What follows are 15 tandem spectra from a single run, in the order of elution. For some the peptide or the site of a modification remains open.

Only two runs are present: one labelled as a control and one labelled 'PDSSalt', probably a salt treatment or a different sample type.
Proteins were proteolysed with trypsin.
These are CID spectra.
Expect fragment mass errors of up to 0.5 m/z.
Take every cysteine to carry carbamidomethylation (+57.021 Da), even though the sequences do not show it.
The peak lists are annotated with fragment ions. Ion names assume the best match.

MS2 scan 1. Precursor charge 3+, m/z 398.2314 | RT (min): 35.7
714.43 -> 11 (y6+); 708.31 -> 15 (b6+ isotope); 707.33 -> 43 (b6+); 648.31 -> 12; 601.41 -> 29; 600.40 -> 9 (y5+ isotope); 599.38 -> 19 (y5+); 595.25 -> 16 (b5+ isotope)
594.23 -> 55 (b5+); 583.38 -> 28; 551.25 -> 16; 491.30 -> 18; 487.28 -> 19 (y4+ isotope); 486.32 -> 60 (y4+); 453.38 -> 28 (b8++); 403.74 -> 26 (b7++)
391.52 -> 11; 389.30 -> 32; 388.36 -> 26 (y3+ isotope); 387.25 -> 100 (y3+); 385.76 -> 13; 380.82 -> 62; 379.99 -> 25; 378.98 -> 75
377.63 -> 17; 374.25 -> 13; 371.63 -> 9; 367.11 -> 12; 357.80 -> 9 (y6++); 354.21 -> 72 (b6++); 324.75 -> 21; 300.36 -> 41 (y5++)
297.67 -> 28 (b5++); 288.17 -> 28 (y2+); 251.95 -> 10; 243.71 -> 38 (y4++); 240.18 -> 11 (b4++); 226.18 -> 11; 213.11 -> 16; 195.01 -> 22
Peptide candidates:
#1 HQNVDIVVIR (99%)
Modifications: none; Chemical formula: C52H89N17O15; Mass error: -0.0 ppm; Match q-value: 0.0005; Measured neutral mass: 1191.672 Da

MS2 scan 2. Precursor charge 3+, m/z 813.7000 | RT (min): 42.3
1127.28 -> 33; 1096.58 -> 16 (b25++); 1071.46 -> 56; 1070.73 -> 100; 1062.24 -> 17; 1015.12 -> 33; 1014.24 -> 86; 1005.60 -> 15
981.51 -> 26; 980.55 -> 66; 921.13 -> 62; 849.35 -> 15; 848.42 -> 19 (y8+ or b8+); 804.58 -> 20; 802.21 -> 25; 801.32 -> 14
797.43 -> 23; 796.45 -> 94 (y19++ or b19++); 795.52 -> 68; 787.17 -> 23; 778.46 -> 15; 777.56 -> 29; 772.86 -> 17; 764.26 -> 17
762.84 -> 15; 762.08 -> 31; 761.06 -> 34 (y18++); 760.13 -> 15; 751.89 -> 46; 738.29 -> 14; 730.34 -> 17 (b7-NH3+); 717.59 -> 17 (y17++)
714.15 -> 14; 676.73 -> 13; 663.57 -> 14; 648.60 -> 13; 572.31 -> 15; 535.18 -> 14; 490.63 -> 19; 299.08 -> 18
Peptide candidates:
#1 GCQSGPCTASGGGGGGSGVSVESVVTK (60%)
Measured neutral mass: 2438.078 Da

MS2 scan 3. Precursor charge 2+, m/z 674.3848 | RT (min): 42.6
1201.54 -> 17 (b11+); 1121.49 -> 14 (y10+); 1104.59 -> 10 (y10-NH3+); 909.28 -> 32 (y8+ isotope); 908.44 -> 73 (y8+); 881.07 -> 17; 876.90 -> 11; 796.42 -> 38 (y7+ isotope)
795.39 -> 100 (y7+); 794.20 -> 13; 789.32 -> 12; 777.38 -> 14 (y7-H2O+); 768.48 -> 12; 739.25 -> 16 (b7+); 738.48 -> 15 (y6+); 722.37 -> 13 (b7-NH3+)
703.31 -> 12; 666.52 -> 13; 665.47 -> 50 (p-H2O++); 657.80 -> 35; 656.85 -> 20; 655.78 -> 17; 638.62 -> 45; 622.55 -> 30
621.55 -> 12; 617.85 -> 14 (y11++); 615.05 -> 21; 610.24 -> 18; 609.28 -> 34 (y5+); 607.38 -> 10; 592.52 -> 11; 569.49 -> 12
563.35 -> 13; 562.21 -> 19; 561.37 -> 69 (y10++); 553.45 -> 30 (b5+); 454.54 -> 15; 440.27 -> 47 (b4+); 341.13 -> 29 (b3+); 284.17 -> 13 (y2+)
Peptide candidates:
#1 IINVIGEPIDHK (99%)
Modifications: none; Chemical formula: C61H102N16O18; Mass error: -0.6 ppm; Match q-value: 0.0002; Measured neutral mass: 1346.755 Da

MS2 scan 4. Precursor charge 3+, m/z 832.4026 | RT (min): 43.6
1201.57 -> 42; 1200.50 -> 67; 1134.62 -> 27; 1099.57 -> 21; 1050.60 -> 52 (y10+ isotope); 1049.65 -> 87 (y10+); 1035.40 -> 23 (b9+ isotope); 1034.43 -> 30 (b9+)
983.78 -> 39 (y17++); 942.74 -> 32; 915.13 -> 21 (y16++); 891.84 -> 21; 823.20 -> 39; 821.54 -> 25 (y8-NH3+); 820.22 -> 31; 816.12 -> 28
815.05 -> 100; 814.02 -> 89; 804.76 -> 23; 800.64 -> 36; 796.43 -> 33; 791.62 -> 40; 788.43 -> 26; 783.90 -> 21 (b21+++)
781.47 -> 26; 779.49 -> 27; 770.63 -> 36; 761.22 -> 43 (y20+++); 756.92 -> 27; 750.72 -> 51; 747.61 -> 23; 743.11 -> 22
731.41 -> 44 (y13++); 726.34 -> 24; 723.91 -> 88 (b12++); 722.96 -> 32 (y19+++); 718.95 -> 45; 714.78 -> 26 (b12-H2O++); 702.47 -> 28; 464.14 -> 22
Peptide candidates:
#1 TLDTVHHDDFHQPNFATASITK (90%)
Modifications: none; Chemical formula: C110H163N31O36; Mass error: -0.7 ppm; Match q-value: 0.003; Measured neutral mass: 2494.186 Da

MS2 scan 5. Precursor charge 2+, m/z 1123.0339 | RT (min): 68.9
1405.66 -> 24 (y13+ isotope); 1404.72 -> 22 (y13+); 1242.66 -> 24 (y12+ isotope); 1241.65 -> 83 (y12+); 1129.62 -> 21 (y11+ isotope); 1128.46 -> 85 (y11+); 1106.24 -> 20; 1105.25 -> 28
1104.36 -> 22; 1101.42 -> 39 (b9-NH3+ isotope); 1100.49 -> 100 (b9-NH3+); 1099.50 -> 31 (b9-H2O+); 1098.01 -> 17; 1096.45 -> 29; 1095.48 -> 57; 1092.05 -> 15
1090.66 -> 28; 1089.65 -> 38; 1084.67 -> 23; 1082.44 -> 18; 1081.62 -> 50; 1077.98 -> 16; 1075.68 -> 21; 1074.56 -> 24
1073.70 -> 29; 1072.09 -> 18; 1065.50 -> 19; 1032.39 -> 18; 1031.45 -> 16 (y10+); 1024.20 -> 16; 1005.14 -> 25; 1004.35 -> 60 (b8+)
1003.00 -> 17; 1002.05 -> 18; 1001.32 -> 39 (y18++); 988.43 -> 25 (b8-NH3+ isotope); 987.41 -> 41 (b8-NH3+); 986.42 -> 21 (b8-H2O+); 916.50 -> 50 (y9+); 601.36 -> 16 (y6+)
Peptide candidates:
#1 NEPEEELYIPDTVDVVGGNR (90%)
Modifications: none; Chemical formula: C96H149N25O37; Mass error: -0.6 ppm; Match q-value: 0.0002; Measured neutral mass: 2244.053 Da

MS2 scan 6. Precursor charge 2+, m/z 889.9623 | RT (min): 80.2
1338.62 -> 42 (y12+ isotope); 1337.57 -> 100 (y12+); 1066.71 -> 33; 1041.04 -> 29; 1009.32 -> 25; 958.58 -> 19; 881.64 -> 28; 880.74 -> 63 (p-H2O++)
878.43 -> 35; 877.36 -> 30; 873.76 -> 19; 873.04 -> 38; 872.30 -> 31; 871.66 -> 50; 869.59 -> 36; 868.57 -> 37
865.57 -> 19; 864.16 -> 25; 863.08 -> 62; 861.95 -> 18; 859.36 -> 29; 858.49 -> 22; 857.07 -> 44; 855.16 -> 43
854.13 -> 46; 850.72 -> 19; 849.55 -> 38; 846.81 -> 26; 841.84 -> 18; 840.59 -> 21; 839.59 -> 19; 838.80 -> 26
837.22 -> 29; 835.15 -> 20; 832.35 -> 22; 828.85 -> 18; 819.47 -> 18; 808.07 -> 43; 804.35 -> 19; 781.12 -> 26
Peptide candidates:
#1 INLTPVALMEATCFAK (60%)
Measured neutral mass: 1777.910 Da

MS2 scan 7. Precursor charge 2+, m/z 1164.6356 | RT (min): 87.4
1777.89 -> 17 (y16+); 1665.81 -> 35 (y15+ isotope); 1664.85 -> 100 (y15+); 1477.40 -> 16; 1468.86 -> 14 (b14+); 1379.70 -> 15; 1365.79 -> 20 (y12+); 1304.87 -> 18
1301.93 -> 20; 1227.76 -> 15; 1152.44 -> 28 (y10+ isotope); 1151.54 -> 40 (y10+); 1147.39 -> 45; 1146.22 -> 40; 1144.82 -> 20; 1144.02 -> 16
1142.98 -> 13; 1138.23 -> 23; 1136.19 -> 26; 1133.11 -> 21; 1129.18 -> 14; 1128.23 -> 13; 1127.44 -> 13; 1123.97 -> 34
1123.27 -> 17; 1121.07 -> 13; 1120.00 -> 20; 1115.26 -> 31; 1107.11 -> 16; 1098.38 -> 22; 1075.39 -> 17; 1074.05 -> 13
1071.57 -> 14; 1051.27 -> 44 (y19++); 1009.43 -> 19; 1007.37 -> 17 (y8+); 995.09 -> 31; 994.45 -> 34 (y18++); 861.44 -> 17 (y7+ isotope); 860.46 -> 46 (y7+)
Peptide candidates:
#1 LNLPILPTTTIGSFPQTMDLR (90%)
Modifications: none; Chemical formula: C105H174N26O31S; Mass error: +0.3 ppm; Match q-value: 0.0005; Measured neutral mass: 2327.257 Da

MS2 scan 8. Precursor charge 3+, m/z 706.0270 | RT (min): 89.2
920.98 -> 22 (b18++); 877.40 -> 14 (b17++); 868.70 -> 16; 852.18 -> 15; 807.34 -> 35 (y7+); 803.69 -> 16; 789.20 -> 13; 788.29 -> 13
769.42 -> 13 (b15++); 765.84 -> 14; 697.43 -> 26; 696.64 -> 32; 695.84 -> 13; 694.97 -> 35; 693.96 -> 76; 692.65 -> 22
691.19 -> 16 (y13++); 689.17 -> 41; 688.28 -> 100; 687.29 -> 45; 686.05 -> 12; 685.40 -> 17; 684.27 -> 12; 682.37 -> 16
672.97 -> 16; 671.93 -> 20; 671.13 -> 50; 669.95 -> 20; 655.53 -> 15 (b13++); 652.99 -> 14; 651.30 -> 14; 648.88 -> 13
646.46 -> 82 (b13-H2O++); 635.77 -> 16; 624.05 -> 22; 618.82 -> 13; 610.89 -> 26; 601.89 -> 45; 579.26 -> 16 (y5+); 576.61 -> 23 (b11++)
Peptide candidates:
#1 NPAILLLDEATSALDSESEK (60%)
Measured neutral mass: 2115.059 Da

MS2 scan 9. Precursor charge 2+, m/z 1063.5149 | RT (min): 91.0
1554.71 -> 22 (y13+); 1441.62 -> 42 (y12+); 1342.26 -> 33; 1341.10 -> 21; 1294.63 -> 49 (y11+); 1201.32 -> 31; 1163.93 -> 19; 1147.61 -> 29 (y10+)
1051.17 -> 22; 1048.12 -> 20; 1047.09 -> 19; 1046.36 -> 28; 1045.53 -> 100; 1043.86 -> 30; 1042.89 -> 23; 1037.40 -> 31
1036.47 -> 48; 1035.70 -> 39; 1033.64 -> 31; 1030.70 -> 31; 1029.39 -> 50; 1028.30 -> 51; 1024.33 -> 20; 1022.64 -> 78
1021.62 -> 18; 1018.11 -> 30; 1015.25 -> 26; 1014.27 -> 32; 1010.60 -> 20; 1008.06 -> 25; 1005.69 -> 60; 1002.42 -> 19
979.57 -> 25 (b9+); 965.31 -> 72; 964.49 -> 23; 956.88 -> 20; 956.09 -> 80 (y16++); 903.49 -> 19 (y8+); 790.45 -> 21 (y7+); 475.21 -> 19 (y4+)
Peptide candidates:
#1 GSAPCVLFFDELDSIATQR (90%)
Modifications: only the fixed ones; Chemical formula: C93H144N24O31S; Mass error: +0.1 ppm; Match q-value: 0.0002; Measured neutral mass: 2125.015 Da

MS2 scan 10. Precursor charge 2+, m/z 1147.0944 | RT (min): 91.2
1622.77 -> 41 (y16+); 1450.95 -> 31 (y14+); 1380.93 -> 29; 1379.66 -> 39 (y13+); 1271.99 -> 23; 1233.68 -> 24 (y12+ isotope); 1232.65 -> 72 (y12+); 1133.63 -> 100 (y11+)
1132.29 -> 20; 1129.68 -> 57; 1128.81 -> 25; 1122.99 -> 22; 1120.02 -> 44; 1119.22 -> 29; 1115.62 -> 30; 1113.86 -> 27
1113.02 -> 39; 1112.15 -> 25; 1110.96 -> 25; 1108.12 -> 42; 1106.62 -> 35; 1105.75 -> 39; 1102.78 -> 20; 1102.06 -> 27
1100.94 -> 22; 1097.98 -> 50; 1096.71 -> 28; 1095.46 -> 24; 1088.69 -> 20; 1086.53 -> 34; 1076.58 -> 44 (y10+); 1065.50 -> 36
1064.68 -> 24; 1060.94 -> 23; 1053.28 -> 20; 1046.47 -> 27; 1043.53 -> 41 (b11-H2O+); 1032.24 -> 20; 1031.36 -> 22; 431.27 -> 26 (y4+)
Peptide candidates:
#1 LVDTNGAGDAFVGGFLSQLVQGK (90%)
Modifications: none; Chemical formula: C102H161N27O33; Mass error: -0.3 ppm; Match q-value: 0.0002; Measured neutral mass: 2292.174 Da

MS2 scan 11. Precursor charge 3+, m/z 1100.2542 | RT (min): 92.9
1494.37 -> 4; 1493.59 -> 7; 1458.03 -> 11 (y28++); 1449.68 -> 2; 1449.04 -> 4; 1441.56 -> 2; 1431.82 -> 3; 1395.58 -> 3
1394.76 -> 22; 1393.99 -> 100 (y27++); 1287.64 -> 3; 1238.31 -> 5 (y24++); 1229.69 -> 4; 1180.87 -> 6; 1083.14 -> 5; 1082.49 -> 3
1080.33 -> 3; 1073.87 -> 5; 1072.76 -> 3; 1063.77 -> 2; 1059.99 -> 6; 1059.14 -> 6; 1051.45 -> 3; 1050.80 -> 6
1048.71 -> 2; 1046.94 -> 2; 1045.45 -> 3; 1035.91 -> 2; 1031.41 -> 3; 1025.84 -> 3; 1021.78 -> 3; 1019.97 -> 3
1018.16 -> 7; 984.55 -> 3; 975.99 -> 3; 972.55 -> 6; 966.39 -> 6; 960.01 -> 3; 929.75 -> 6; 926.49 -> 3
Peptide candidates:
#1 ELAAQPDVDGFLVGGASLKPEFIDIINAATVK (90%)
Modifications: none; Chemical formula: C150H240N36O47; Mass error: -2.7 ppm; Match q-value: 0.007; Measured neutral mass: 3297.741 Da

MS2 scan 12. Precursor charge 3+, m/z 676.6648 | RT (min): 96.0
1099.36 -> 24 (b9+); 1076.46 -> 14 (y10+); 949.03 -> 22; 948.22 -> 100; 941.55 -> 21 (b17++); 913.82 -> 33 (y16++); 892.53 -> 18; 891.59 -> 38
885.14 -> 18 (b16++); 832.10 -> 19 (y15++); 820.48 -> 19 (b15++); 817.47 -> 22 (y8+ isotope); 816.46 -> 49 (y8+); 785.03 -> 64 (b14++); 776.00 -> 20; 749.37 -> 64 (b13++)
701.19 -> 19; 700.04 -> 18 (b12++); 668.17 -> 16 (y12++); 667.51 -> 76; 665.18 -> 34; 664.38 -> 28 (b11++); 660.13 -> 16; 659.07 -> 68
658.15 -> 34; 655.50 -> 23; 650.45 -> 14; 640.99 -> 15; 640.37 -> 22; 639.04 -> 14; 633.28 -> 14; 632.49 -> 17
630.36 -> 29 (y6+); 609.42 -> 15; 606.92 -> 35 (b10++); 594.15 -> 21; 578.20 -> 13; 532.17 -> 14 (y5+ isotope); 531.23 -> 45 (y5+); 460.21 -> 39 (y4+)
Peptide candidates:
#1 SDYLNTEEFIDAVAAELK (99%)
Modifications: none; Chemical formula: C90H138N20O33; Mass error: -0.5 ppm; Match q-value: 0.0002; Measured neutral mass: 2026.973 Da

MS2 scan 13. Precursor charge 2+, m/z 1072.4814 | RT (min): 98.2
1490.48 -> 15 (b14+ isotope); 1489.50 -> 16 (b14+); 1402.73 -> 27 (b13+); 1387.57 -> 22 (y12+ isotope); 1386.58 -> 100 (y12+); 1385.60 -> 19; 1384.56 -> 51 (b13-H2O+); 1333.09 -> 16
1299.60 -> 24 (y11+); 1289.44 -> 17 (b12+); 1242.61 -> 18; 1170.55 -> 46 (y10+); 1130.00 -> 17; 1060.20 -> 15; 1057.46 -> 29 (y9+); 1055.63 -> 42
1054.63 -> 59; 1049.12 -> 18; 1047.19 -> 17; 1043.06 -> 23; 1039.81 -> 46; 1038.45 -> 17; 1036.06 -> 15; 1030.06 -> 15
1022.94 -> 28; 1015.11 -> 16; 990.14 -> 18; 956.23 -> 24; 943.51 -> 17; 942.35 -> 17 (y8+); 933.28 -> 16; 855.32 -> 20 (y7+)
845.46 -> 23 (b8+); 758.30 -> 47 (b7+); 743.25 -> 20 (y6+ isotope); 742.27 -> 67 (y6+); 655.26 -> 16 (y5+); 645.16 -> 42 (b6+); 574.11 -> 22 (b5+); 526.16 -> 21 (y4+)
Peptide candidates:
#1 (-17.03)-QAFDEAISELDSLSEESYK (99%)
Modifications: cyclisation to pyroglutamate on the N-terminus; Chemical formula: C93H138N20O38; Mass error: +0.1 ppm; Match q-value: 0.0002; Measured neutral mass: 2142.948 Da

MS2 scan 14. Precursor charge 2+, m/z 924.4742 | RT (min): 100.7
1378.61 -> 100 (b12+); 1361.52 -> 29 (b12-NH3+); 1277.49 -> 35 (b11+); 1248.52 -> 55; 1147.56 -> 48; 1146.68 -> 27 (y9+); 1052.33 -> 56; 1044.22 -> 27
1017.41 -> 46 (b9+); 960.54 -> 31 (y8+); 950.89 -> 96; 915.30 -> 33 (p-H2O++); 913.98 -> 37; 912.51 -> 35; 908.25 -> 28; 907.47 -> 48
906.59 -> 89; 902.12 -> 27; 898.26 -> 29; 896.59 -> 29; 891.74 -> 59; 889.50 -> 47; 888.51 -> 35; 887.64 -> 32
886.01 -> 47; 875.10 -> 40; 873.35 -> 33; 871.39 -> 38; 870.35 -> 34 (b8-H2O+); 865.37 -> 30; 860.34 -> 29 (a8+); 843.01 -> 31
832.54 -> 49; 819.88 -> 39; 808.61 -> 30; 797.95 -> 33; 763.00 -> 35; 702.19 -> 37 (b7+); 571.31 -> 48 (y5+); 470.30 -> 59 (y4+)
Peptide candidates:
#1 SDELDAAWELFTPLLK (90%)
Modifications: none; Chemical formula: C86H130N18O27; Mass error: -0.8 ppm; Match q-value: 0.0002; Measured neutral mass: 1846.934 Da

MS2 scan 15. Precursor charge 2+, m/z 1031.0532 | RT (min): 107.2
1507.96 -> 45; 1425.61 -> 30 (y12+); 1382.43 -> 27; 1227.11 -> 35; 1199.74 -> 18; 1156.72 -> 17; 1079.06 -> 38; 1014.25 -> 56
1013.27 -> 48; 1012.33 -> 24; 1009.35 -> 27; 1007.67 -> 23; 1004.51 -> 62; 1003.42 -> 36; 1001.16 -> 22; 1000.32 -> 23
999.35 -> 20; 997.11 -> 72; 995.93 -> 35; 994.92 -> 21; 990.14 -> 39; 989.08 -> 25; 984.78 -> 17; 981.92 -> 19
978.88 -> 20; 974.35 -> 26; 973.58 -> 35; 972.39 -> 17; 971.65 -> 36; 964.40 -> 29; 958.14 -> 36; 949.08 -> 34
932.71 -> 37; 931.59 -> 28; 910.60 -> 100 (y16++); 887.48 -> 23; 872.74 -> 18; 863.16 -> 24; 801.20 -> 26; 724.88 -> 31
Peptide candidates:
#1 LQPAIIFIDEVDSFLGQR (60%)
Measured neutral mass: 2060.092 Da